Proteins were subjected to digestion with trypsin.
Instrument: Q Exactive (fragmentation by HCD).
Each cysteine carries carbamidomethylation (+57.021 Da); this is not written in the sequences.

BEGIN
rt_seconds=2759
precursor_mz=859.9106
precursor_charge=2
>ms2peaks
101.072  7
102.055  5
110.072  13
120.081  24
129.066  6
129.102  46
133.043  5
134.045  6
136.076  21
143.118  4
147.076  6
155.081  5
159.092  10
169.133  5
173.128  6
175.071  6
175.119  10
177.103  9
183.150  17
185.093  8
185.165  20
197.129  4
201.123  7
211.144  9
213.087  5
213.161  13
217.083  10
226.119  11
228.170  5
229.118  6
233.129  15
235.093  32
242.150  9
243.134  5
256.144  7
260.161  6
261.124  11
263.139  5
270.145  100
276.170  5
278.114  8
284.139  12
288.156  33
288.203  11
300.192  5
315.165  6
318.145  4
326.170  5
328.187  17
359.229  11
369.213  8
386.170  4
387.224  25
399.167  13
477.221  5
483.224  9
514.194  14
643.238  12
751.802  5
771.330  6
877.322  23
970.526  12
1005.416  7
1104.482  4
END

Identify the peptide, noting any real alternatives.
SSIVLDVKPWDDETD
Est. probability: 99%

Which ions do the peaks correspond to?
270.145,b3-H2O
288.156,b3
235.093,y2
387.224,b4
877.322,y7
328.187,internal-VLD
514.194,internal-PWDD
399.167,internal-PWD
643.238,internal-PWDDE
359.229,a4
217.083,y2-H2O
159.092,Imm-W
369.213,b4-H2O
1005.416,y8
134.045,y1
147.076,a2
175.071,b2
260.161,a3
102.055,Imm-E
300.192,internal-SIV
1104.482,y9

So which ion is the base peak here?
The peak at m/z 270.145 is assigned to b3-H2O, which represents the first 3 residues (SSI), charge 1+ after loss of water.

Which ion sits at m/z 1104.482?
The ion y9 accounts for m/z 1104.482: the last 9 residues (VKPWDDETD), charge 1+.

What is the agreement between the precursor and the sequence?
The computed m/z is 859.9096; the error is therefore +1.2 ppm.

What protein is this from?
Elongation factor 1-beta (A0A1I8H1D8), residues 128 to 142 (other genes whose proteins hold it: 8).